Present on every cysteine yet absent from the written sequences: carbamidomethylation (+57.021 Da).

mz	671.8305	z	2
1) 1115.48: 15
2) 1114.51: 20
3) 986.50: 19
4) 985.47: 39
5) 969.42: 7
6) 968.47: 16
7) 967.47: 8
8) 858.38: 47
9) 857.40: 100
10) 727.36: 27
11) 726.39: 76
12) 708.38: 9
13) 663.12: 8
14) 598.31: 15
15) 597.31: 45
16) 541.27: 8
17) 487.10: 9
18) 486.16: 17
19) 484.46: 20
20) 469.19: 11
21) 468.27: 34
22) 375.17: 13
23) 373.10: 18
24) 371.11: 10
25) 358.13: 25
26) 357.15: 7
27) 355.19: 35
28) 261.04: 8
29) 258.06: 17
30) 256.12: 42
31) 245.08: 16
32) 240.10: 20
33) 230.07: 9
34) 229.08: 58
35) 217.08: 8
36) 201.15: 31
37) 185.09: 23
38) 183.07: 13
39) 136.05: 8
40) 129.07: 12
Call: LDEQMEELVAR[Label:13C(6)15N(4)] (prob. 99%)
Molecular formula: C49[13C]6H93N11[15N]4O21S; Calculated mass: 1341.6474 Da; Share of listed intensity explained: 77%; Backbone bonds with an ion: 9 of 10
Ion assignments: 185.09 -> y1, 256.12 -> y2, 355.19 -> y3, 468.27 -> y4, 597.31 -> y5, 726.39 -> y6, 857.40 -> y7, 985.47 -> y8, 1114.51 -> y9, 229.08 -> b2, 358.13 -> b3, 486.16 -> b4, 708.38 -> y6-18, 967.47 -> y8-18, 968.47 -> y8-17, 201.15 -> a2, 663.12 -> precursor-18^2, 598.31 -> y5+i, 727.36 -> y6+i, 858.38 -> y7+i, 969.42 -> y8-17+i, 986.50 -> y8+i, 1115.48 -> y9+i

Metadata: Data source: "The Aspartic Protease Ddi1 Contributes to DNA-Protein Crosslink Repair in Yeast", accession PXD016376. organism=Saccharomyces cerevisiae. Proteins were digested with trypsin. Fragmentation by HCD; spectra measured on Orbitrap Fusion. Fragment m/z values are accurate only to about 0.5.